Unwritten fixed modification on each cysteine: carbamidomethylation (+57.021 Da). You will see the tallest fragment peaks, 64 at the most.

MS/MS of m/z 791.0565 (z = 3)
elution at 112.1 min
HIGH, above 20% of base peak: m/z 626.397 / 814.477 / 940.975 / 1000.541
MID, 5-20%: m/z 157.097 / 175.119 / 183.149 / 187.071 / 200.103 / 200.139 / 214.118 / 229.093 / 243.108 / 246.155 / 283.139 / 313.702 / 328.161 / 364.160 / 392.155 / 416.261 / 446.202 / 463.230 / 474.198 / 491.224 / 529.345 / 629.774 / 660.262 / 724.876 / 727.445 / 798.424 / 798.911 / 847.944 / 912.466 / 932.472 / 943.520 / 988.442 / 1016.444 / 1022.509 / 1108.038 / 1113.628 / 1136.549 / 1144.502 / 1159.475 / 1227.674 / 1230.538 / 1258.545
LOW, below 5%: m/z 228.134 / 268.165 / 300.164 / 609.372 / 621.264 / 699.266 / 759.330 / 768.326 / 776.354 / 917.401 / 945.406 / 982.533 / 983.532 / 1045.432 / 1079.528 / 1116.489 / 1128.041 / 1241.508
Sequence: unidentified
Precursor neutral mass: 2370.148 Da

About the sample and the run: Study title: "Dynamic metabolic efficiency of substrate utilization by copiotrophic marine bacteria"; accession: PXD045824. Species in the dataset: Alteromonas macleodii and Ruegeria pomeroyi DSS-3. The sample: strain: DSS-3; material: cells; medium: acetate. Protease: trypsin. Data were collected on Orbitrap Fusion.